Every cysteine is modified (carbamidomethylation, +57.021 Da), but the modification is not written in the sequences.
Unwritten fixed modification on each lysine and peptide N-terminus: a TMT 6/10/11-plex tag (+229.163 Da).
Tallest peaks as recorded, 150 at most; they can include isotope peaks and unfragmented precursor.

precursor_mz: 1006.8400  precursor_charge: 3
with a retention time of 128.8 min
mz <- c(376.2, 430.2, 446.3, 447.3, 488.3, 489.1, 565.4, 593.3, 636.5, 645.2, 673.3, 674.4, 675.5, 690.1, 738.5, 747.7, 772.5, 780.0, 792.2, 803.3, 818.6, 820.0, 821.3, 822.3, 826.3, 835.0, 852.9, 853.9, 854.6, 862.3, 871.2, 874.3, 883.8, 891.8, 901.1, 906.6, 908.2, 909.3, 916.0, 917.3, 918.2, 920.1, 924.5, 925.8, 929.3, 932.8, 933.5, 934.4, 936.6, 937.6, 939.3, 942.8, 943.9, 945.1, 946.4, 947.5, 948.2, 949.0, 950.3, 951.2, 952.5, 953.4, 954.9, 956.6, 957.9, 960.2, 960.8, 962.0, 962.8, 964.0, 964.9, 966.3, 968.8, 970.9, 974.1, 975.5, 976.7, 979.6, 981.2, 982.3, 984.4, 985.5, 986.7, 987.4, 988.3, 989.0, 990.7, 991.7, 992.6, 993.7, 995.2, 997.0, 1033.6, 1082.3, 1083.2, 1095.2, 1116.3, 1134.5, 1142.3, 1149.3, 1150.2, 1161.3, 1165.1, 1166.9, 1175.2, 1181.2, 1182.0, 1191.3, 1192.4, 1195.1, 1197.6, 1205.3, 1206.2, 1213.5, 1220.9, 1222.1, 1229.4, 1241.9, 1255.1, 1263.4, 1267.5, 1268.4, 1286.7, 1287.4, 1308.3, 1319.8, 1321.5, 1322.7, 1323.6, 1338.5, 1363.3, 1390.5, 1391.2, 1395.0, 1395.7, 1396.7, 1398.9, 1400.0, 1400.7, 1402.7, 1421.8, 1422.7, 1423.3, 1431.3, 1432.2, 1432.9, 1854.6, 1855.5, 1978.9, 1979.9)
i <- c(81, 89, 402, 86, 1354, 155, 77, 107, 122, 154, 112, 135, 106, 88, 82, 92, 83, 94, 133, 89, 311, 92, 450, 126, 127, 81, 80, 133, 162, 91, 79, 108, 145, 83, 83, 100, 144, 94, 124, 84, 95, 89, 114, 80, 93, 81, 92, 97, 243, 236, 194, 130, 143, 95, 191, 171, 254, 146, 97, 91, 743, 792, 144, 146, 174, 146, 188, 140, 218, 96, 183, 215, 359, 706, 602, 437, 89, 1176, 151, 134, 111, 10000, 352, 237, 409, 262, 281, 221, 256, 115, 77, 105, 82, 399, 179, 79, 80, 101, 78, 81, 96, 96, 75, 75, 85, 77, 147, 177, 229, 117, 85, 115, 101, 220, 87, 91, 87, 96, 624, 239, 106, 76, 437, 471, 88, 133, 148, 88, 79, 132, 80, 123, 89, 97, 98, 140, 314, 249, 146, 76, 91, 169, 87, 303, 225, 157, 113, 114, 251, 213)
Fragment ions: 446.3 y4, 975.5 y7 +GKD, 488.3 y7^2, 968.8 y15^2, 1213.5 y20^2, 953.4 b7, 1082.3 b8 +E, 1287.4 b19^2, 447.3 y4+i, 1083.2 b8+i
Proposed peptide: SLYGGFVEWQM[Oxidation]GEQADGKDSIAR
Confidence in the match: probable, 90%
Also possible: n/a
Modifications: oxidation on M11
Elemental formula: C127[13C]8H206N32[15N]2O42S
Precursor error: +0.8 ppm
Share of listed intensity explained: 13%
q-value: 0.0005
Precursor neutral mass: 3017.498 Da
Order taken from the database: S1-Y3, G4-V7, W9-D16, G17-D19, S20-R23

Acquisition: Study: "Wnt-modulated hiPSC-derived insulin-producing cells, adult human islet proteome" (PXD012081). In terms of species, the sample is from Homo sapiens. Sample details: run type: fraction series; material: hiPSC-derived pancreatic endocrine cells and adult pancreatic islets (mixed in TMT pool); extract: basic pH reversed-phase peptide fraction. Proteolytic enzyme: trypsin. Mass spectrometer Orbitrap Fusion, fragmentation CID. Fragments were measured at unit resolution, so match them within 0.5 m/z.